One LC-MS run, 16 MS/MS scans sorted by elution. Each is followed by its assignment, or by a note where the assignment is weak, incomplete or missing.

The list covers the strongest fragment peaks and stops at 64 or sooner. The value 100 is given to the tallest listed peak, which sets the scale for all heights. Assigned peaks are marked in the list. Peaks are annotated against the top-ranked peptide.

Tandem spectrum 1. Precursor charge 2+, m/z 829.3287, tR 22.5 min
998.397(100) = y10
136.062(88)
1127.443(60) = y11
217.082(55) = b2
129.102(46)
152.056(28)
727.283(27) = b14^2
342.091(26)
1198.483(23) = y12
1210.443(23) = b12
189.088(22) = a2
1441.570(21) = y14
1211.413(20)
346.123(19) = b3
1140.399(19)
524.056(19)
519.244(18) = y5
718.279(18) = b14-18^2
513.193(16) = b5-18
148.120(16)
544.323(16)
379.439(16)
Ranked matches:
#1 SEENAEGAAEEAKDGE plus a sodium ion in place of a proton (+21.982 Da), site not determined - probable
Protein match: Large ribosomal subunit protein bL25 (rplY, Q57BY2)
Position in protein: 192-207
Neutral mass: 1656.643 Da

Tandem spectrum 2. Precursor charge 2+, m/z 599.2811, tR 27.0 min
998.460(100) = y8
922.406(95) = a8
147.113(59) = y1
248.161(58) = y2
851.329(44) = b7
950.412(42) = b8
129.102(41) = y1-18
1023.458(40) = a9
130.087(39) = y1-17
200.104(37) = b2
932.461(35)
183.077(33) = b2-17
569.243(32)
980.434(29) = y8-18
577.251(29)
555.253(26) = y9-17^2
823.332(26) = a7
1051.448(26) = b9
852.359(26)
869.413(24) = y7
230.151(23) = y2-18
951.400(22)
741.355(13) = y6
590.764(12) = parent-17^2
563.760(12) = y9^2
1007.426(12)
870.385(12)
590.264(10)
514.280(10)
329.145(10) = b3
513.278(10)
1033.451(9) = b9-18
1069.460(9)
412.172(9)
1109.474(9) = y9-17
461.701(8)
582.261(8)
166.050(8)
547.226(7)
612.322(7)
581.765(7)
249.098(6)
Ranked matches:
#1 AQEQEGWVTK and a sodium ion in place of a proton (+21.982 Da), position not fixed by the fragments - probable
Protein match: NuoE, NADH dehydrogenase I, E subunit (nuoE, Q57DU7)
Position in protein: 49-58
Neutral mass: 1196.548 Da

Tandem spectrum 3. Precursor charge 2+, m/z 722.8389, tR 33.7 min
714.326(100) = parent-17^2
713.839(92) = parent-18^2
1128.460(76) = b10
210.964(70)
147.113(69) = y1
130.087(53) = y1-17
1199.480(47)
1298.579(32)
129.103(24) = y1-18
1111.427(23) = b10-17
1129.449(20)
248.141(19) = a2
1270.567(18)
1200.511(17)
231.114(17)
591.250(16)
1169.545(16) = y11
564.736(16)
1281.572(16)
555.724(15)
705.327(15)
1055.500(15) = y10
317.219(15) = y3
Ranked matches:
#1 QFNGQLSSEDAVK + a sodium ion in place of a proton (+21.982 Da) (site open) - possible
Neutral mass: 1443.663 Da

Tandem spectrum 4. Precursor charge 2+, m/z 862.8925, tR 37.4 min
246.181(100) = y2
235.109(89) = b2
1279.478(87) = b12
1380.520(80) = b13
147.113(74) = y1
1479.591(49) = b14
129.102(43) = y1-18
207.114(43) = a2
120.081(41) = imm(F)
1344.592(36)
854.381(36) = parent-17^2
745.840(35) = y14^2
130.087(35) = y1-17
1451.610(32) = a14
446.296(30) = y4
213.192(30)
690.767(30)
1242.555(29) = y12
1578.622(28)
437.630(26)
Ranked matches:
#1 AYFTNSGSEANDTVVK with a sodium ion in place of a proton (+21.982 Da); the site is not settled - possible
Neutral mass: 1723.770 Da

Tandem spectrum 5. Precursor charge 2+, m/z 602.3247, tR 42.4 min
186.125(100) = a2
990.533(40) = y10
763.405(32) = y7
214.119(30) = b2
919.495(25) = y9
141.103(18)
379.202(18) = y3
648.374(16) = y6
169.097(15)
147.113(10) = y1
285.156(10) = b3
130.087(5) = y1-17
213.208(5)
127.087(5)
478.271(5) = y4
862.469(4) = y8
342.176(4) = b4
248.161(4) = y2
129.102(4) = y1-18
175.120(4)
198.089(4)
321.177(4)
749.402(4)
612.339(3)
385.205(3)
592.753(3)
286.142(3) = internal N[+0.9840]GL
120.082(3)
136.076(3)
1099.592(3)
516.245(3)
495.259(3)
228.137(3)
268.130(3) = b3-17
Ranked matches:
#1 NVAGVN[+0.9840]GLVMTK - confident
Cleavages seen: 9 of 11
Protein match: Signal recognition particle receptor FtsY (ftsY, Q57AW4)
Position in protein: 403-414
Neutral mass: 1202.635 Da

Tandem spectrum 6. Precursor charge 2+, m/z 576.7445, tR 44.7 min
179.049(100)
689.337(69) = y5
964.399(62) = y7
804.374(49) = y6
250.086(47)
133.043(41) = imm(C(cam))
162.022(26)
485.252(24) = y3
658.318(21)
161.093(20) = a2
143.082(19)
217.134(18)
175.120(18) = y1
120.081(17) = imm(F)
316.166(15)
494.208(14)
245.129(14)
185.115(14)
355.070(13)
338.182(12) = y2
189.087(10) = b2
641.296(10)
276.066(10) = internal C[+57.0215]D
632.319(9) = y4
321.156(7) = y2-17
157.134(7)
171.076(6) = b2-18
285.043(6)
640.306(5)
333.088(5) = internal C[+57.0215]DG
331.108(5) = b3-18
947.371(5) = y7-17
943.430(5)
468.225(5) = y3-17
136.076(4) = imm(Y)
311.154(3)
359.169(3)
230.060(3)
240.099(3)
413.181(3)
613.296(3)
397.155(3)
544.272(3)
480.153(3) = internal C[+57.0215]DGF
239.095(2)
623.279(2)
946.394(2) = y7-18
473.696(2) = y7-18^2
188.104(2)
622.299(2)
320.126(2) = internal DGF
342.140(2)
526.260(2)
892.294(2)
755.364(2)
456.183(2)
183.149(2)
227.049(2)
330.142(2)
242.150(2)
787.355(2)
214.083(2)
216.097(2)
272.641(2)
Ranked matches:
#1 STC[+57.0215]DGFFYR - confident
Cleavages seen: 7 of 8
Protein match: Thioredoxin reductase (trxB, Q57C14)
Position in protein: 137-145
Neutral mass: 1151.474 Da

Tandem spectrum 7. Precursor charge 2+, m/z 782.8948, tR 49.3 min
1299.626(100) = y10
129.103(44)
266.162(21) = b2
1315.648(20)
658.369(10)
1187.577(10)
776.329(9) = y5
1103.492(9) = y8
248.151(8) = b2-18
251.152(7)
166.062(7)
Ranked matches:
#1 HKPVVIDMFC[+57.0215]YR - probable
Cleavages seen: 3 of 11
Protein match: 2-oxoglutarate dehydrogenase E1 component (sucA, Q57AX5)
Position in protein: 500-511
Neutral mass: 1563.775 Da

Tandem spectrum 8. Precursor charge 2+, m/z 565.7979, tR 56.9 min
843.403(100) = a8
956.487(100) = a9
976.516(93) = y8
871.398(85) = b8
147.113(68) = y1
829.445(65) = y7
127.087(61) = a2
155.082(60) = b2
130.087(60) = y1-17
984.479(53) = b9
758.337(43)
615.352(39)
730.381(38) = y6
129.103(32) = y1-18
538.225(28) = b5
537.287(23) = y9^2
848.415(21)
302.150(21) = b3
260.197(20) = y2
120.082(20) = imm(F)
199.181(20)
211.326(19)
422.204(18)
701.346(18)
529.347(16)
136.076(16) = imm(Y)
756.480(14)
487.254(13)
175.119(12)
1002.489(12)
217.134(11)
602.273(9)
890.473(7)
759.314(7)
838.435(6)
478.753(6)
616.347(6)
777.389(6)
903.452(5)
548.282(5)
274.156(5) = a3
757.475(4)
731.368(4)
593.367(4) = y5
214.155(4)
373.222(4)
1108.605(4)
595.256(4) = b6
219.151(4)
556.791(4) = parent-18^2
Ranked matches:
#1 GPFVDGYLLK plus a sodium ion in place of a proton (+21.982 Da), site not determined - probable
Protein match: Small ribosomal subunit protein uS19 (rpsS, Q57CR2)
Position in protein: 8-17
Neutral mass: 1129.581 Da

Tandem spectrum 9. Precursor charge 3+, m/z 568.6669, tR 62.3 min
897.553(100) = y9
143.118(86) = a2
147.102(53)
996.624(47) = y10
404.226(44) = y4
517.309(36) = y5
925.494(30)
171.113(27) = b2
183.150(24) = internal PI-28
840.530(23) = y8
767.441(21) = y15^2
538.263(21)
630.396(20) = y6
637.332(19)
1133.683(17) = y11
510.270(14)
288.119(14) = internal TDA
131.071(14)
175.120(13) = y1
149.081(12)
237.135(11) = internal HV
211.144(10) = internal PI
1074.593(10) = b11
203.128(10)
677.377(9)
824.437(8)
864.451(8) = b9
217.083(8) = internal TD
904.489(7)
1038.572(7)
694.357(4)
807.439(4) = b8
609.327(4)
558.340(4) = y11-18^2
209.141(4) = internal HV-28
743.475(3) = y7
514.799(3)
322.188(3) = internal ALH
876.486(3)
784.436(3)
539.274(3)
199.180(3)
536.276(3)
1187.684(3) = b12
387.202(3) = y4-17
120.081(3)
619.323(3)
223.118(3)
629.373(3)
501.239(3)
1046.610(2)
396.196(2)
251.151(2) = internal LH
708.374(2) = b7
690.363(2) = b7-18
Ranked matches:
#1 AVTDALHVGPILLGATR - confident
Cleavages seen: 10 of 16
Protein match: MaeB, NADP-dependent malic enzyme (maeB, Q57DB2)
Position in protein: 722-738
Neutral mass: 1702.979 Da

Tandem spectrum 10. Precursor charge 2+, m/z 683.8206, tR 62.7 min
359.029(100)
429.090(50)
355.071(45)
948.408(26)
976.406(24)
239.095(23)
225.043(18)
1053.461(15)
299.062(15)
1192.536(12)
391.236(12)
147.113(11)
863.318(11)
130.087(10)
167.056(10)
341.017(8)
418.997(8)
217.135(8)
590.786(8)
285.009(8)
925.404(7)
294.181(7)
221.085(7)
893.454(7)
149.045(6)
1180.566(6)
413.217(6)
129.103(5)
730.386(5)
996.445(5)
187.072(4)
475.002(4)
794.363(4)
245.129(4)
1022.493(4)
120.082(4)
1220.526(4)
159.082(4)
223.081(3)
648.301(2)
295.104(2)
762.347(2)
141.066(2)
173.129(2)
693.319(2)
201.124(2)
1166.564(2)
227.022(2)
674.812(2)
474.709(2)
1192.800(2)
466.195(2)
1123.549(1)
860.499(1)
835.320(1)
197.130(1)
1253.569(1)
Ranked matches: unidentified
Neutral mass: 1365.627 Da

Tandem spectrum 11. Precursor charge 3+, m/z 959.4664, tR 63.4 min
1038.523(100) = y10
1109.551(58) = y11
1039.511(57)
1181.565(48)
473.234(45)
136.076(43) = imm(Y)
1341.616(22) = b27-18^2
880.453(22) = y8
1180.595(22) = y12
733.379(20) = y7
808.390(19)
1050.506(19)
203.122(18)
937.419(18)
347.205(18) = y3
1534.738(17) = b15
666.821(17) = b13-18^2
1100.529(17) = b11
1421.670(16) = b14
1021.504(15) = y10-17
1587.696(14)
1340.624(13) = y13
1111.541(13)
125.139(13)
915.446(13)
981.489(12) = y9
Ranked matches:
#1 VSYVAGHSLGEYSALC[+57.0215]AAGTFSLADTAR with an M+2 precursor - probable
Cleavages seen: 10 of 27
Protein match: Malonyl CoA-acyl carrier protein transacylase (fabD, Q57ER0)
Position in protein: 87-114
Neutral mass: 2875.377 Da (M+2 peak)

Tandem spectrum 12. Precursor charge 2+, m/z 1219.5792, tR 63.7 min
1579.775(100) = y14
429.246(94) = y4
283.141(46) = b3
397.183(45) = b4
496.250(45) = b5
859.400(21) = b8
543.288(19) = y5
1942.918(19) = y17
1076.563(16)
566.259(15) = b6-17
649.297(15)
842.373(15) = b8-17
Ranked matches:
#1 PGQNVSFEPQFMAGYELNPNAK - probable
Cleavages seen: 6 of 21
Protein match: Uncharacterized protein (BruAb1_0078, Q57FT8)
Position in protein: 74-95
Neutral mass: 2437.144 Da

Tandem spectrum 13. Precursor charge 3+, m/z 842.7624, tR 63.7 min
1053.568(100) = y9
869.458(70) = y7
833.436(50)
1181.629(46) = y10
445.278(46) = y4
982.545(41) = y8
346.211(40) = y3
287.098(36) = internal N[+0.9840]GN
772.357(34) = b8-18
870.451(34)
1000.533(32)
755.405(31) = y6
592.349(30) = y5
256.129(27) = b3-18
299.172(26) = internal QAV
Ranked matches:
#1 ATTMVSQAVAN[+0.9840]GNVQALNYFVAQK - likely
#2 ATTMVSQAVANGN[+0.9840]VQALNYFVAQK - unlikely
Protein match: SPFH domain/Band 7 family protein (BruAb2_0075, Q57A08)
Position in protein: 238-261
Neutral mass: 2525.265 Da

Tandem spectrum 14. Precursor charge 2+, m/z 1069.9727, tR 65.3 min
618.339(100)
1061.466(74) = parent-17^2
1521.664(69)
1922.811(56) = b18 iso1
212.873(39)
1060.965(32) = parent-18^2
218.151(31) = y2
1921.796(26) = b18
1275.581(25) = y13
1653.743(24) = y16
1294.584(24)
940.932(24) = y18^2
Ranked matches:
#1 EENLC[+57.0215]AFGAYELAAASSDAK + a sodium ion in place of a proton (+21.982 Da) (site open) - possible
Neutral mass: 2137.931 Da

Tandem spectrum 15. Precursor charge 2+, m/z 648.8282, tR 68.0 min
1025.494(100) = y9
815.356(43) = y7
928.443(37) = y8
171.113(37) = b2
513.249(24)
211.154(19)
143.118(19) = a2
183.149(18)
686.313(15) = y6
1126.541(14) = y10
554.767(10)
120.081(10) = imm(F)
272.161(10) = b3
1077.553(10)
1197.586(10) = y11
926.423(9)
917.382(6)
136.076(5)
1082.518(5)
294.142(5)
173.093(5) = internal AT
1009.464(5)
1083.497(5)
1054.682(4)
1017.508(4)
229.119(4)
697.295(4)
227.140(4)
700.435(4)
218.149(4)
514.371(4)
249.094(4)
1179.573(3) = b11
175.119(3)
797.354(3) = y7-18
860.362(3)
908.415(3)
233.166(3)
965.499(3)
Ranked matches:
#1 VATPLEFNVGEV + a sodium ion in place of a proton (+21.982 Da) (site open) - probable
Protein match: D-3-phosphoglycerate dehydrogenase (serA-1, Q57BJ5)
Position in protein: 522-533
Neutral mass: 1295.642 Da

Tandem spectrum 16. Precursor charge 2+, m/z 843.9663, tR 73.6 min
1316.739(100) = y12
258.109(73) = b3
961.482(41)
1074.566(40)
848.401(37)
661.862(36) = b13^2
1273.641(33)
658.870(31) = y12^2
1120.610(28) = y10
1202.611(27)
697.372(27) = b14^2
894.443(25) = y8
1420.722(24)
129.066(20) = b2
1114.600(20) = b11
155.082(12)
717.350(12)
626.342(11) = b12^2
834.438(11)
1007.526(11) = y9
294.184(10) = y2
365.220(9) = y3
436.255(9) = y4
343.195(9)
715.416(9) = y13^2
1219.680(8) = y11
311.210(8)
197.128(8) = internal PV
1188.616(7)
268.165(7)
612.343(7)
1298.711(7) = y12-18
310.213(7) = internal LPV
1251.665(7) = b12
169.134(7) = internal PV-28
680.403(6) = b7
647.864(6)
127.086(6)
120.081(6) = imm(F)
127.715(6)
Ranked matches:
#1 AGELPVLIAEVHAAFK with a sodium ion in place of a proton (+21.982 Da) (unlocalised) - probable
Protein match: Transcriptional regulator (BruAb1_0591, Q57EG5)
Position in protein: 33-48
Neutral mass: 1685.918 Da

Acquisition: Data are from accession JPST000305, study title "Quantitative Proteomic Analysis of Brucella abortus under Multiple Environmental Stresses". The biological source of the sample is Brucella abortus. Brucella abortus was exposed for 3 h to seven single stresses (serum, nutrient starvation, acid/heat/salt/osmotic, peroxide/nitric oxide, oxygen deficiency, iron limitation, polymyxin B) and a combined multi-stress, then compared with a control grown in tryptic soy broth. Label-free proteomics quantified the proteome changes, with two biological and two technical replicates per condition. The sample was digested using trypsin. Source instrument: Q Exactive.